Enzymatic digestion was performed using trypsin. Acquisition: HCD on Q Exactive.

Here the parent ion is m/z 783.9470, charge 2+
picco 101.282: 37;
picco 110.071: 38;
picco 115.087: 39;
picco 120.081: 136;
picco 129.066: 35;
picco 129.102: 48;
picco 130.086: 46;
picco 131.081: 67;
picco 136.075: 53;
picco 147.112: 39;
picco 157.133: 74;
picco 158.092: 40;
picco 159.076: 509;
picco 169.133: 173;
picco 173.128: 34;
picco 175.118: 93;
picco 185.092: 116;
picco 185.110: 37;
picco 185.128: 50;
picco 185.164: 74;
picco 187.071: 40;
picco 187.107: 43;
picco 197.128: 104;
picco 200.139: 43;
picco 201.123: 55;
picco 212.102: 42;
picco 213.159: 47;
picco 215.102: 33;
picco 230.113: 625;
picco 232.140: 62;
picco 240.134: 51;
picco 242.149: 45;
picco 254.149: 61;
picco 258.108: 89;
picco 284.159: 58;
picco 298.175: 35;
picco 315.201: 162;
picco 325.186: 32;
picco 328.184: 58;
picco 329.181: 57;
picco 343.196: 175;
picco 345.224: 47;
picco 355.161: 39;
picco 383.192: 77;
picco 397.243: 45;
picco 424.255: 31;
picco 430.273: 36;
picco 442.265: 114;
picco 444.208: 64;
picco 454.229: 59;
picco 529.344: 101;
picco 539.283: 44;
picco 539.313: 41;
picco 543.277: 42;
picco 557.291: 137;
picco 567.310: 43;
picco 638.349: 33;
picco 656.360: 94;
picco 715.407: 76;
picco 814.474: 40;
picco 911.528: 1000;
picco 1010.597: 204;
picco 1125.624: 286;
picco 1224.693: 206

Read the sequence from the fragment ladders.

The uncharged mass of the precursor at m/z 783.9470 (2+) is 1565.879 Da.

Here is the y series, read from the C-terminus and starting from water plus a proton (19.018):
y1 175.118: +156.100 = R
y2 232.140: +57.022 = G
y3 345.224: +113.084 = L/I
y5 529.344: +184.120 = maybe A + L/I; order not shown
y ion 715.407: +186.063 = maybe W, or A + D, or E + G; order not shown
y ion 814.474: +99.067 = V
y ion 911.528: +97.054 = P
y ion 1010.597: +99.069 = V
y ion 1125.624: +115.027 = D
y ion 1224.693: +99.069 = V
From: last y ion; to: whole peptide (MH+); difference: 342.19 = maybe R + W; order not shown

From a start of one proton (1.007), the b ions read from the N-terminal end:
b2 159.076: +158.069 = maybe A + S, or G + T; order not shown
b3 230.113: +71.037 = A
b4 343.196: +113.083 = L/I
b5 442.265: +99.069 = V
b6 557.291: +115.026 = D
b7 656.360: +99.069 = V

The steps fix <158.069>ALVDVPV<186.063><184.120>LGR, where a mass stands for residues that they leave open. Leu and Ile weigh the same, so both are written L.

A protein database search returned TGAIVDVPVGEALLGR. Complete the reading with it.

158.069: TG, 158.069 by calculation
186.063: GE, 186.064 by calculation
184.120: AL, 184.121 by calculation
Calculated mass 1565.878 Da; observed 1565.879 Da.

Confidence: 0.99
Marked peaks:
129.066,internal GA
131.081,a2
157.133,internal AI-CO
158.092,y1-NH3
159.076,b2
169.133,internal VP-CO
175.118,y1
185.128,internal AI
185.164,internal IV-CO
187.071,internal GE
187.107,internal VD-CO
197.128,internal VP
212.102,b3-H2O
213.159,internal IV
215.102,internal VD
230.113,b3
232.140,y2
242.149,internal GAI
254.149,internal PVG
258.108,internal GEA
315.201,a4
325.186,b4-H2O
328.184,internal IVD
343.196,b4
345.224,y3
383.192,internal PVGE
424.255,b5-H2O
442.265,b5
454.229,internal PVGEA
529.344,y5
539.283,b6-H2O
557.291,b6
567.310,internal PVGEAL
638.349,b7-H2O
656.360,b7
715.407,y7
814.474,y8
911.528,y9
1010.597,y10
1125.624,y11
1224.693,y12